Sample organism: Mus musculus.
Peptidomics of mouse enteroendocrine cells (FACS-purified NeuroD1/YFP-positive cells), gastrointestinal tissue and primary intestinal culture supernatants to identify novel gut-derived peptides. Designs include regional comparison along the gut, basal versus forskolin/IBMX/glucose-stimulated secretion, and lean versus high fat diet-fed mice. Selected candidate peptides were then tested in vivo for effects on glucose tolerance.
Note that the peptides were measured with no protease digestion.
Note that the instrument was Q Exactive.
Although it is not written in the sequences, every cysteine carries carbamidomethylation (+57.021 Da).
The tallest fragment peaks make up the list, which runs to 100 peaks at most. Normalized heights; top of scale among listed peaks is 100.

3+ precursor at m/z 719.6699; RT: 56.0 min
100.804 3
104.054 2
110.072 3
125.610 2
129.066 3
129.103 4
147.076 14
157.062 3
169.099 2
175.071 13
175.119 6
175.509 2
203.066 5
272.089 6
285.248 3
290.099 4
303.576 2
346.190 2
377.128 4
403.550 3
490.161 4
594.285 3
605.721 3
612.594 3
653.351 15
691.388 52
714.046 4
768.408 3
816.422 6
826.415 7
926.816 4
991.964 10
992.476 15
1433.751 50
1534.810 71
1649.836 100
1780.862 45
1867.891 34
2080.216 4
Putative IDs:
- SSDSMDTGAGSIREAGGAFGKR (prob. 0.90)
Precursor error: -1.7 ppm
Intensity explained: 76%
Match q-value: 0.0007
Protein: ATPase inhibitor, mitochondrial (Atp5if1, O35143)
Species: Mus musculus
Observed mass: 2155.988 Da
Stretches of unproven order: G8-A9, G10-K21
Fragment annotation:
mz,ion
104.054,Imm-M
129.066,int. GA
147.076,a2
157.062,b2-H2O
175.071,b2
175.119,y1
203.066,int. SD
272.089,b3-H2O
290.099,b3
377.128,b4
490.161,b5-H2O
653.351,y13++
816.422,y17-H2O++
991.964,b21++
1433.751,y15
1534.810,y16
1649.836,y17
1780.862,y18
1867.891,y19